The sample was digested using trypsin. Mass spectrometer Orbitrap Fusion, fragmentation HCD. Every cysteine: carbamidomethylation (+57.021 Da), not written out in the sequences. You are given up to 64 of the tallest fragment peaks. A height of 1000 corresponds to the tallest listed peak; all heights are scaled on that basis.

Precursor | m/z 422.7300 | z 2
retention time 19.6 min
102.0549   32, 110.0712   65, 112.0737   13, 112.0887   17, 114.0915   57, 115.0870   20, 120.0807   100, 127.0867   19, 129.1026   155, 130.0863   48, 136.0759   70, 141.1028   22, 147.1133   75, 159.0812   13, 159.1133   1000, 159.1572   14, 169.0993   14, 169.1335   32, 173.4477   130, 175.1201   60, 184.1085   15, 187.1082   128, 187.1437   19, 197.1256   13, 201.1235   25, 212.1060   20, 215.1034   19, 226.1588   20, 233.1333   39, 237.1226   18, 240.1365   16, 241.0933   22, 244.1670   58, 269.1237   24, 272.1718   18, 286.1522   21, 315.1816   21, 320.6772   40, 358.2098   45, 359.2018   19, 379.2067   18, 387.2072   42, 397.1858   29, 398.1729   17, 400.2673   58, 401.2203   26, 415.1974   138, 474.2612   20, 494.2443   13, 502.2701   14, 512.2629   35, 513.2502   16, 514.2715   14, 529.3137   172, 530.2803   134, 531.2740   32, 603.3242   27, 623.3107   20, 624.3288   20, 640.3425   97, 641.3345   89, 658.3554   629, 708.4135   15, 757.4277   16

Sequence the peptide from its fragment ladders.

Precursor record: m/z 422.7300 | charge 2+ | neutral mass 843.445 Da.

The y series goes from the C-terminus, and its starting value is water plus a proton (19.018):
y1 147.1133: +128.0955 = K
y2 244.1670: +97.0537 = P
y3 400.2673: +156.1003 = R
y4 529.3137: +129.0464 = E
y5 658.3554: +129.0417 = E
y6 757.4277: +99.0723 = V
Gap between the last y ion and the whole peptide (MH+): 87.03 = S

matched_peptide = SVEERPK; calculated_mass = 843.445 Da.

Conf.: 0.99
Matched peaks:
102.05,imm(E)
112.09,imm(R-NH3)
129.10,y1-H2O+
130.09,y1-NH3+
147.11,y1+
159.11,a2+
169.10,b2-H2O+
187.11,b2+
244.17,y2+
286.15,internal ER
320.68,y5-H2O++
397.19,internal EER-H2O
400.27,y3+
415.20,internal EER
529.31,y4+
640.34,y5-H2O+
641.33,y5-NH3+
658.36,y5+
757.43,y6+